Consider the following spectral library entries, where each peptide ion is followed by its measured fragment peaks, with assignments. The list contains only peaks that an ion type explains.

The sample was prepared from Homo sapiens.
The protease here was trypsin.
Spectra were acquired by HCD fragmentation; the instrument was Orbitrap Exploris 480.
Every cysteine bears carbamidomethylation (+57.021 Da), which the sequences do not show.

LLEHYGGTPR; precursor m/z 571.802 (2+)
110.0711 39 immonium H
136.0755 12 immonium Y
175.1182 23 y1
199.1800 42 a2
227.1751 27 b2
249.0983 13 internal EH-H2O
255.1447 29 y2-NH3
267.1095 21 internal EH
272.1714 67 y2
301.1275 6 internal HY
380.1928 6 internal LEH
394.1954 72 y7(2+)
449.7111 25 y8-H2O(2+)
458.7147 40 y8(2+)
465.2828 12 a4
487.2620 66 y5
493.2749 17 b4
515.2557 33 y9(2+)
562.7944 10 precursor-H2O(2+)
628.3445 8 a5
650.3251 100 y6
656.3366 9 b5
787.3820 41 y7
916.4280 55 y8
1029.5137 5 y9
Probability: 0.99

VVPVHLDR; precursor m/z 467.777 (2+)
110.0717 7 immonium H
171.1493 48 a2
175.1190 16 y1
199.1447 16 b2
270.6484 33 y4(2+)
290.1495 5 y2
320.1829 6 y5(2+)
359.7025 5 y6-H2O(2+)
368.7088 100 y6(2+)
403.2302 11 y3
418.2433 5 y7(2+)
540.2890 43 y4
639.3552 12 y5
736.4107 99 y6
Probability: 0.99

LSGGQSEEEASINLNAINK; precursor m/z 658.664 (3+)
129.1022 90 y1-H2O
147.1125 23 y1
173.1285 29 a2
201.1239 22 b2
261.1550 32 y2
443.2228 12 b5
445.2765 13 y4
559.3204 43 y5
672.4022 31 y6
769.4271 14 y7-NH3
786.4485 100 y7
899.5328 14 y8
917.3853 28 b9
986.5676 28 y9
988.4239 11 b10
Probability: 0.99

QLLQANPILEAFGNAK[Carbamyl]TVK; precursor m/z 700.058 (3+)
120.0806 59 immonium F
129.1026 9 y1-H2O
147.1127 19 y1
183.1491 34 internal PI-CO
211.1439 22 internal PI
214.1555 9 a2
215.1387 10 internal LE-CO
242.1503 14 b2
243.1342 28 internal LE
314.1707 11 internal LEA
347.2298 11 y3
355.2350 9 b3
453.2698 11 internal PILE
518.3287 9 y4
537.3027 11 b5-NH3
554.3295 8 b5
651.3533 27 b6-NH3
668.3722 100 b6
703.4127 17 y6
748.3917 8 b7-NH3
760.4310 66 y7
765.4251 16 b7
860.5069 13 b8-H2O
861.4863 12 b8-NH3
878.5059 37 b8
890.4651 9 y8-NH3
907.5004 64 y8
961.5079 9 y9-NH3
978.5394 38 y9
1090.5568 9 y10-NH3
1107.5825 27 y10
1203.6426 8 y11-NH3
1220.6710 30 y11
Probability: 0.90